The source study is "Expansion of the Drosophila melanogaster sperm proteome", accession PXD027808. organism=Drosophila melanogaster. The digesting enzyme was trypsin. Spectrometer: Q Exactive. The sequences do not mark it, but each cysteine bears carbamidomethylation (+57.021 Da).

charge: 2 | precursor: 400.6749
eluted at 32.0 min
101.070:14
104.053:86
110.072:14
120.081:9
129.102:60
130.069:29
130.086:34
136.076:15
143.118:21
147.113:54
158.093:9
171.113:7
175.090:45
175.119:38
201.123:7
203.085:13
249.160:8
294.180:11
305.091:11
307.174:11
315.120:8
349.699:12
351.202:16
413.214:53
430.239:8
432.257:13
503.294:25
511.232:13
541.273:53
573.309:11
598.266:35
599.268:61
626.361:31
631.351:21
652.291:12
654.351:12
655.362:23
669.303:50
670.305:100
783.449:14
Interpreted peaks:
147.113 → y1
294.180 → y2
351.202 → y3
511.232 → y4
598.266 → y5
669.303 → y6
203.085 → b2
129.102 → y1-H2O
130.086 → y1-NH3
175.090 → a2
305.091 → int(SCG)
104.053 → imm. M
120.081 → imm. F
Suggested sequence: MASCGFK - 0.99
Monoisotopic mass: 799.3357 Da
Precursor mass error: -0.5 ppm
Intensity explained: 41%
Source protein: Male fertility factor kl3 (kl-3, A8Y5B7)
Precursor neutral mass: 799.335 Da